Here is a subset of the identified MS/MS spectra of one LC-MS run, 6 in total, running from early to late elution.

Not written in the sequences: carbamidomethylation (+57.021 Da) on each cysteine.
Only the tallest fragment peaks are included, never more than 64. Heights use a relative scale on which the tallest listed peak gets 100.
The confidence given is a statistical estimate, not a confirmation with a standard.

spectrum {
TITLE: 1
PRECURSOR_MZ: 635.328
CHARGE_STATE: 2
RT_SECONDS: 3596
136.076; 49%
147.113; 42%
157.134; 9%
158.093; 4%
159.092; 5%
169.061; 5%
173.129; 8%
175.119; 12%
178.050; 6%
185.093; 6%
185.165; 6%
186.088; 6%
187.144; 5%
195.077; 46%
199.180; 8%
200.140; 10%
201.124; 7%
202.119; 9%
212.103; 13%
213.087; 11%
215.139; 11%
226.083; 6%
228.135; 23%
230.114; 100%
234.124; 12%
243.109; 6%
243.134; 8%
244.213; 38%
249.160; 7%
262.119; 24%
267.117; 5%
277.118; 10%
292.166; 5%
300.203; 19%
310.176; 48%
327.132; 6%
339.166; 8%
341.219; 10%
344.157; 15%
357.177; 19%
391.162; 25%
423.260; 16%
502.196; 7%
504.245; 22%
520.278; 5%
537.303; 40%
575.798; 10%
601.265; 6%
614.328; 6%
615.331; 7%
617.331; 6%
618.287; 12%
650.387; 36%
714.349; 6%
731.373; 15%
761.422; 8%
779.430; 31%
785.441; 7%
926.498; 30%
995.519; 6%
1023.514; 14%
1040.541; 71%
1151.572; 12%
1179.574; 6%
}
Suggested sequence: TQNFEINIYK [99%]
Formula: C58H88N14O18
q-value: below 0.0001
Source protein: Uncharacterized protein (EHI_177440, C4LY47)
Marked peaks: 147.113 -> y1+, 310.176 -> y2+, 423.260 -> y3+, 537.303 -> y4+, 650.387 -> y5+, 779.430 -> y6+, 926.498 -> y7+, 1040.541 -> y8+, 230.114 -> b2+, 344.157 -> b3+, 292.166 -> y2-H2O+, 520.278 -> y4-NH3+, 761.422 -> y6-H2O+, 1023.514 -> y8-NH3+, 1151.572 -> y9-NH3+, 575.798 -> y9-H2O++, 212.103 -> b2-H2O+, 213.087 -> b2-NH3+, 327.132 -> b3-NH3+, 202.119 -> a2+, 200.140 -> internal-IN-CO, 215.139 -> internal-EI-CO, 228.135 -> internal-IN, 234.124 -> internal-NF-CO, 243.109 -> internal-QN, 243.134 -> internal-EI, 262.119 -> internal-NF, 277.118 -> internal-FE, 339.166 -> internal-EIN-H2O, 341.219 -> internal-INI, 357.177 -> internal-EIN, 391.162 -> internal-NFE, 504.245 -> internal-NFEI, 136.076 -> immonium Y

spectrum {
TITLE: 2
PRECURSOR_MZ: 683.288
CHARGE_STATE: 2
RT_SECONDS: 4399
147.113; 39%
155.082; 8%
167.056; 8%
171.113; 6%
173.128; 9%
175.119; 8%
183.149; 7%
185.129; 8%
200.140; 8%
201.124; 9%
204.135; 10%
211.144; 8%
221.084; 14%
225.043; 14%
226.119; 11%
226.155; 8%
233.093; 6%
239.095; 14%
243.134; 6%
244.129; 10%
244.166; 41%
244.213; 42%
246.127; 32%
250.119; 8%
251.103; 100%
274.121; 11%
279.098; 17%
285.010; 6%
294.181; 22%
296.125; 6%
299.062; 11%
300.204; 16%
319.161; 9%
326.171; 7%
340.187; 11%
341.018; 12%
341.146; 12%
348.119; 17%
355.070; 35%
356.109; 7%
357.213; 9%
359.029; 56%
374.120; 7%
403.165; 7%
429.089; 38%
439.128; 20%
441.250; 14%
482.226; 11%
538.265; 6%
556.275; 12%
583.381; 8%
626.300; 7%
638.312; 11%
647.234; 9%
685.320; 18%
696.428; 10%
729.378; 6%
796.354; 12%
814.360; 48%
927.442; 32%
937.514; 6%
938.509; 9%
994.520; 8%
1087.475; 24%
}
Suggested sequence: DYCIEEDFFK [99%]
Formula: C62H84N12O21S
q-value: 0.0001
Source protein: 26S protease regulatory subunit, putative (EHI_194570, C4LZW8)
Marked peaks: 147.113 -> y1+, 294.181 -> y2+, 441.250 -> y3+, 556.275 -> y4+, 685.320 -> y5+, 814.360 -> y6+, 927.442 -> y7+, 1087.475 -> y8+, 279.098 -> b2+, 439.128 -> b3+, 538.265 -> y4-H2O+, 796.354 -> y6-H2O+, 251.103 -> a2+, 356.109 -> internal-EED-H2O, 374.120 -> internal-EED, 403.165 -> internal-CIE

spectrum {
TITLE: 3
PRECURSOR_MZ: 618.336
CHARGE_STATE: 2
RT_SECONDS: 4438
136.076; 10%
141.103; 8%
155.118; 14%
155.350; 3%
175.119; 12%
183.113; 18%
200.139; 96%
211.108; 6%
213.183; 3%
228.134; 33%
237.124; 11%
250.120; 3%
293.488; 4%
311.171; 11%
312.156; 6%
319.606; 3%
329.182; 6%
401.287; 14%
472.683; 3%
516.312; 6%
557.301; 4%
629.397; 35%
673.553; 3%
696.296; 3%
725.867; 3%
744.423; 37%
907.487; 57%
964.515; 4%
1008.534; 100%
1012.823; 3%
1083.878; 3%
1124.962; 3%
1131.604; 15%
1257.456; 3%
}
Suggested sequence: NLTYDLDLLR [99%]
Formula: C55H90N14O18
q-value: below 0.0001
Source protein: Aspartate--ammonia ligase, putative (EHI_148470, C4LT17)
Marked peaks: 175.119 -> y1+, 401.287 -> y3+, 516.312 -> y4+, 629.397 -> y5+, 744.423 -> y6+, 907.487 -> y7+, 1008.534 -> y8+, 228.134 -> b2+, 329.182 -> b3+, 211.108 -> b2-NH3+, 311.171 -> b3-H2O+, 312.156 -> b3-NH3+, 200.139 -> a2+, 136.076 -> immonium Y

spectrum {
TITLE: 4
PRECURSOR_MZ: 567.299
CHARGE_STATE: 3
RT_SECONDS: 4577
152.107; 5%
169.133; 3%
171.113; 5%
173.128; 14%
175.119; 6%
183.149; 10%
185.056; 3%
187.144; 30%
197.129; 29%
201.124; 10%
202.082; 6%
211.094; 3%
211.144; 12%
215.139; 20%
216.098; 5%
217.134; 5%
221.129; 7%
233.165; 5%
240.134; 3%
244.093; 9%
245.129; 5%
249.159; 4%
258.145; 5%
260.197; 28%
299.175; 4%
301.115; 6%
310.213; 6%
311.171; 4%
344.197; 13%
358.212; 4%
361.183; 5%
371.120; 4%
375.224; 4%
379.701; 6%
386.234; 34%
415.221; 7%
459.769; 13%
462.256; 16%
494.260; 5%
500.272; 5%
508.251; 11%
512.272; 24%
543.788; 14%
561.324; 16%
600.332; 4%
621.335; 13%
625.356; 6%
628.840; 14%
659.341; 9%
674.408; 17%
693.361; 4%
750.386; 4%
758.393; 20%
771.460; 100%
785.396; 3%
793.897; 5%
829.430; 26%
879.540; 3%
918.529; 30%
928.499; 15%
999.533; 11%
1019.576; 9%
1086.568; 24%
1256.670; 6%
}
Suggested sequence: LSNEGLSAVAHLFGER [99%]
Formula: C74H118N22O24
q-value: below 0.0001
Source protein: tRNA (Cytosine-5-)-methyltransferase, putative (EHI_103830, C4LVM5)
Marked peaks: 175.119 -> y1+, 361.183 -> y3+, 508.251 -> y4+, 621.335 -> y5+, 311.171 -> y5++, 758.393 -> y6+, 379.701 -> y6++, 829.430 -> y7+, 415.221 -> y7++, 928.499 -> y8+, 999.533 -> y9+, 500.272 -> y9++, 1086.568 -> y10+, 543.788 -> y10++, 600.332 -> y11++, 1256.670 -> y12+, 628.840 -> y12++, 693.361 -> y13++, 750.386 -> y14++, 793.897 -> y15++, 201.124 -> b2+, 173.128 -> a2+, 240.134 -> internal-GLS-H2O, 258.145 -> internal-GLS, 301.115 -> internal-NEG
Probably mixed in: LTFPLVSDIK/2 at m/z 566.83, with 215.139 -> b2+, 260.197 -> y2+, 375.224 -> y3+, 462.256 -> y4+, 561.324 -> y5+, 674.408 -> y6+, 771.460 -> y7+, 918.529 -> y8+, 1019.576 -> y9+

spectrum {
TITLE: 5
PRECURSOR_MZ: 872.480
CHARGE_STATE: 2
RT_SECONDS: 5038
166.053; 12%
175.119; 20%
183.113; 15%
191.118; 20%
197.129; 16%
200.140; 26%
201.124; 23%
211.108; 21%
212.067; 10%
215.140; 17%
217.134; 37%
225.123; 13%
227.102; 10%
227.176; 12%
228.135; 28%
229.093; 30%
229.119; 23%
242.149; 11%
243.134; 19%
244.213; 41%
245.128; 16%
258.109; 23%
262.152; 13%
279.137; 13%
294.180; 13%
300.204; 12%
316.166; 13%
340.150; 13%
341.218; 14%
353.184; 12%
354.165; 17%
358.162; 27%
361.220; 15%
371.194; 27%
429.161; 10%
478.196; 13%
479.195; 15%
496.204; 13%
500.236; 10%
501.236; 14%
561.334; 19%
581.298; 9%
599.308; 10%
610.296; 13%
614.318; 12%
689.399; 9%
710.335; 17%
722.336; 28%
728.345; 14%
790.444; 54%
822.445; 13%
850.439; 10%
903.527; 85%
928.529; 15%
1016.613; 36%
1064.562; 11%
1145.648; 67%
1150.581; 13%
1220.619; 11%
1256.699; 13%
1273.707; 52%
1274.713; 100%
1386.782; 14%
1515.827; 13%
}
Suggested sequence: EVELQEILTQSLVSR [99%]
Formula: C75H130N20O27
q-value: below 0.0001
Source protein: 3' exoribonuclease family protein (EHI_126330, C4LW17)
Marked peaks: 175.119 -> y1+, 262.152 -> y2+, 361.220 -> y3+, 561.334 -> y5+, 689.399 -> y6+, 790.444 -> y7+, 903.527 -> y8+, 1016.613 -> y9+, 1145.648 -> y10+, 1273.707 -> y11+, 1386.782 -> y12+, 1515.827 -> y13+, 229.119 -> b2+, 358.162 -> b3+, 599.308 -> b5+, 728.345 -> b6+, 245.128 -> y2-NH3+, 1256.699 -> y11-NH3+, 211.108 -> b2-H2O+, 340.150 -> b3-H2O+, 581.298 -> b5-H2O+, 710.335 -> b6-H2O+, 201.124 -> a2+, 197.129 -> internal-LT-H2O, 215.140 -> internal-LT, 225.123 -> internal-EL-H2O, 227.176 -> internal-IL, 242.149 -> internal-LQ, 243.134 -> internal-EL, 258.109 -> internal-QE, 353.184 -> internal-ELQ-H2O, 371.194 -> internal-ELQ, 500.236 -> internal-ELQE

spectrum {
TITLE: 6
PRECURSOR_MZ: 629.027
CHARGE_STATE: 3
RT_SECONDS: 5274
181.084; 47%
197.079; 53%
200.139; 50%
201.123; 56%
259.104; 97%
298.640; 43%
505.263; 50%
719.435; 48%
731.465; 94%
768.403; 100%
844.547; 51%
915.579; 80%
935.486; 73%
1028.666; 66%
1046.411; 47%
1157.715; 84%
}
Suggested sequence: SGNIENIEIAITEILKK [90%]
Formula: C83H145N21O28
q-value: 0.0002
Source protein: ER membrane protein complex subunit 2 (EHI_153660, C4LSE8)
Marked peaks: 731.465 -> y6+, 844.547 -> y7+, 915.579 -> y8+, 1028.666 -> y9+, 1157.715 -> y10+, 259.104 -> b3+

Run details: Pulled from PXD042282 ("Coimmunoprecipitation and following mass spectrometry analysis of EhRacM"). Sample from Entamoeba histolytica HM-1:IMSS. Recorded for this sample: strain: HM-1:IMSS; material: trophozoites; genotype: HA-EhRacM overexpression; treatment: DSP crosslinking; medium: BIS medium; extract: anti-HA co-immunoprecipitation eluate. The protein sample was treated with trypsin for digestion. Data acquired on Orbitrap Fusion Lumos.